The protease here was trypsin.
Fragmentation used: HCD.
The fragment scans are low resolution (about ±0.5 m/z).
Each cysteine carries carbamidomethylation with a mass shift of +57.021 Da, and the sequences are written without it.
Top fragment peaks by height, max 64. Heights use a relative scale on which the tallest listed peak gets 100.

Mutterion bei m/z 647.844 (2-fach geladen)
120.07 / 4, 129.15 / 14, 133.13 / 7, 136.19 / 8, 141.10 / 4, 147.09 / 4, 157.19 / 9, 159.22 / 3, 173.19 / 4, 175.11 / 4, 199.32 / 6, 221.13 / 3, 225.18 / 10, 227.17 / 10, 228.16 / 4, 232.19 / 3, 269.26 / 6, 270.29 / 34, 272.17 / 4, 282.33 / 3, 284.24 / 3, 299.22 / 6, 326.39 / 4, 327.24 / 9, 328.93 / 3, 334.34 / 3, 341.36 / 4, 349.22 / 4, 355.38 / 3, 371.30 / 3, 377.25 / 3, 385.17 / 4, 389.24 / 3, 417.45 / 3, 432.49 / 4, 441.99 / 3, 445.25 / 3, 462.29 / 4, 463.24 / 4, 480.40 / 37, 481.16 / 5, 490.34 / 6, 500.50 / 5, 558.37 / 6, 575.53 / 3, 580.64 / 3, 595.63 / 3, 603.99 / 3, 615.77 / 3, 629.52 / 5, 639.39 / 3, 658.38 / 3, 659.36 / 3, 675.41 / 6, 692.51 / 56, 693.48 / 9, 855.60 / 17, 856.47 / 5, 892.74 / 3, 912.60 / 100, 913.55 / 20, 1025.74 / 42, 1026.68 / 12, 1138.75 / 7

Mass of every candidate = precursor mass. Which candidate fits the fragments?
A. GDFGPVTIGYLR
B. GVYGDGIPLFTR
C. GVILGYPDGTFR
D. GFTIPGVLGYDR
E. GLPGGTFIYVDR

C: GVILGYPDGTFR.

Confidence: secure
Annotation: a2 129.15 | immonium Y 136.19 | b2 157.19 | b3 270.29 | a4 355.38 | y4 480.40 | a6 575.53 | y6-NH3 675.41 | y6 692.51 | y6+i 693.48 | y7 855.60 | y7+i 856.47 | y8 912.60 | y8+i 913.55 | y9 1025.74 | y9+i 1026.68 | y10 1138.75